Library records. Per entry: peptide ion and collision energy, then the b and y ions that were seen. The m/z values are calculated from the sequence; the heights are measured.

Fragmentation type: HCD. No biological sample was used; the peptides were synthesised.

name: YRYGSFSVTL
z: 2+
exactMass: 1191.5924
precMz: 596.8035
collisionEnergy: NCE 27
masses: [132.102, 233.150, 320.172, 332.218, 431.198, 480.732, 531.256, 540.257, 627.289, 774.357, 861.389, 960.457, 1061.505]
heights: [13, 84, 3, 2, 8, 4, 30, 2, 3, 13, 40, 100, 17]
ion: ["y1", "y2", "b2", "y3", "b7^2", "b8^2", "b9^2", "b4", "b5", "b6", "b7", "b8", "b9"]

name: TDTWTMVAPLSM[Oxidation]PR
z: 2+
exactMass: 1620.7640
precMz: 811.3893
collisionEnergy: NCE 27
masses: [217.082, 272.172, 318.130, 504.209, 506.239, 605.257, 652.828, 716.376, 736.297, 787.413, 835.365, 886.482, 906.403, 1017.522, 1118.570, 1304.649]
heights: [7, 11, 17, 6, 5, 8, 3, 100, 8, 98, 6, 63, 4, 49, 53, 6]
ion: ["b2", "y2", "b3", "b4", "y4", "b5", "y11^2", "y6", "b6", "y7", "b7", "y8", "b8", "y9", "y10", "y11"]

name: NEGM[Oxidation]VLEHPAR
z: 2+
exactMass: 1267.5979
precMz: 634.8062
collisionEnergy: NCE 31
masses: [175.119, 244.093, 246.156, 301.114, 343.209, 361.701, 411.235, 448.150, 480.268, 484.753, 513.263, 547.218, 577.785, 609.310, 660.302, 722.394, 789.345, 821.463, 926.404, 968.498, 1025.520, 1094.494]
heights: [18, 47, 6, 30, 100, 4, 6, 34, 79, 5, 37, 9, 12, 63, 3, 82, 3, 48, 10, 8, 30, 2]
ion: ["y1", "b2", "y2", "b3", "y3", "y6^2", "y7^2", "b4", "y4", "y8^2", "y9^2", "b5", "y10^2", "y5", "b6", "y6", "b7", "y7", "b8", "y8", "y9", "b10"]

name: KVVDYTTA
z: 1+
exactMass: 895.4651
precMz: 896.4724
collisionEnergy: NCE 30
masses: [191.103, 228.171, 327.239, 442.266, 605.329, 706.377, 807.425]
heights: [15, 19, 68, 100, 87, 63, 43]
ion: ["y2", "b2", "b3", "b4", "b5", "b6", "b7"]

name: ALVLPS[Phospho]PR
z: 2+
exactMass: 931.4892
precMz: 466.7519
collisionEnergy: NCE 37
masses: [175.119, 185.128, 268.615, 272.172, 284.197, 536.223, 649.307, 758.385]
heights: [39, 100, 12, 70, 25, 14, 9, 6]
ion: ["y1", "b2", "y4^2", "y2", "b3", "y4", "y5", "b7"]

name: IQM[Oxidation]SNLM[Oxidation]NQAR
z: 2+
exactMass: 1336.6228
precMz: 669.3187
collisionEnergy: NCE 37
masses: [175.119, 242.150, 246.156, 374.215, 374.692, 389.185, 476.217, 488.258, 590.260, 635.293, 748.377, 862.420, 949.452, 1096.487]
heights: [46, 100, 36, 24, 3, 12, 3, 68, 1, 49, 28, 21, 43, 18]
ion: ["y1", "b2", "y2", "y3", "y6^2", "b3", "b4", "y4", "b5", "y5", "y6", "y7", "y8", "y9"]